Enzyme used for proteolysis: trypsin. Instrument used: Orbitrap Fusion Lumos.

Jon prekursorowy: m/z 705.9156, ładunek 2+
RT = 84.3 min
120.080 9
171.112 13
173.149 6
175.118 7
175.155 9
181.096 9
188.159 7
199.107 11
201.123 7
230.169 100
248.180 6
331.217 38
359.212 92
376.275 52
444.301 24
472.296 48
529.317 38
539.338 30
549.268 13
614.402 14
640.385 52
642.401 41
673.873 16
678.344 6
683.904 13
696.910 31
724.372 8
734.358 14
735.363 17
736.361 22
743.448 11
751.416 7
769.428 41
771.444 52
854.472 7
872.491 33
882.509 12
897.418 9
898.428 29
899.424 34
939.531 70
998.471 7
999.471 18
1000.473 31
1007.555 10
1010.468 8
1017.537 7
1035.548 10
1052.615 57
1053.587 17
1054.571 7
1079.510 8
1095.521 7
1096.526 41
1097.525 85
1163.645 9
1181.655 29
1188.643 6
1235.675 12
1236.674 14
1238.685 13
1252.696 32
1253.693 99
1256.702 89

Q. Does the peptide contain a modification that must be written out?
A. Yes. On the peptide: a TMT 6/10/11-plex tag on the N-terminus and a TMT 6/10/11-plex tag on K8.

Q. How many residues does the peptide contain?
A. 8 residues.

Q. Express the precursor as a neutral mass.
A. Evaluating 2 × (m/z − 1.00728) gives 1409.817 Da.

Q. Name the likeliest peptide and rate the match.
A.
#1 [TMT6plex]-ELGLETYK[TMT6plex] - very strong, 99%

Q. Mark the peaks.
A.
- int LG, 171.112
- tag ion, 230.169
- a1, 331.217
- b1, 359.212
- y1, 376.275
- a2, 444.301
- b2, 472.296
- b3, 529.317
- y2, 539.338
- a4, 614.402
- y3, 640.385
- b4, 642.401
- precursor-H2O²⁺, 696.910
- a5, 743.448
- y4-H2O, 751.416
- y4, 769.428
- b5, 771.444
- b6-H2O, 854.472
- b6, 872.491
- y5, 882.509
- y6, 939.531
- a7, 1007.555
- b7-H2O, 1017.537
- b7, 1035.548
- y7, 1052.615

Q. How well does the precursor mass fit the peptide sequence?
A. The calculated m/z equals 705.9159; accordingly, the error equals -0.4 ppm.

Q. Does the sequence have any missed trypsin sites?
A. None present.